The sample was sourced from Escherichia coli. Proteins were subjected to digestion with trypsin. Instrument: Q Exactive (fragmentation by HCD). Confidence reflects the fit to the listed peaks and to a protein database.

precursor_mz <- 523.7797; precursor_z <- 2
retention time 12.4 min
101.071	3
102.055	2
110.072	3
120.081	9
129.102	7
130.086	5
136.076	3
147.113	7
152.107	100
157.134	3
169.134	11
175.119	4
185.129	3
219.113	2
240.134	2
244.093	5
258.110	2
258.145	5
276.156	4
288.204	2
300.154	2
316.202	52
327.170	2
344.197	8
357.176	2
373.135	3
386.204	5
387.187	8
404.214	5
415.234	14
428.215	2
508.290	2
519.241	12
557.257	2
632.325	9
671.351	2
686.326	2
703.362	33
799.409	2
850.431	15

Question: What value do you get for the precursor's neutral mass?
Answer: That works out to 1045.545 Da: (m/z − 1.00728) × 2.

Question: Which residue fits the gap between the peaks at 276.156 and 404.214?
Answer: Between the peaks lies a gap of 128.058, matching glutamine (Q), for which the residue mass is 128.059.

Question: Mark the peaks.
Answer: y_1 = 147.113, y_2 = 276.156, y_3 = 404.214, y_4 = 519.241, y_5 = 632.325, y_6 = 703.362, y_7 = 850.431, b_2 = 344.197, b_3 = 415.234, b_6^2 = 386.204, y_1-H2O = 129.102, y_1-NH3 = 130.086, y_2-H2O = 258.145, y_3-NH3 = 387.187, b_2-NH3 = 327.170, a_1 = 169.134, a_2 = 316.202, internal AI-CO = 157.134, internal AI = 185.129, internal FA = 219.113, internal DQ = 244.093, internal QE = 258.110, internal AID = 300.154, internal IDQ = 357.176, internal DQE = 373.135, internal AIDQ = 428.215, immonium Q = 101.071, immonium E = 102.055, immonium F = 120.081

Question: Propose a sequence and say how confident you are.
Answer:
- K(cr)FAIDQEK: 99%

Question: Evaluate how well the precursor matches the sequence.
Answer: A theoretical m/z of 523.7795 puts the error at +0.4 ppm.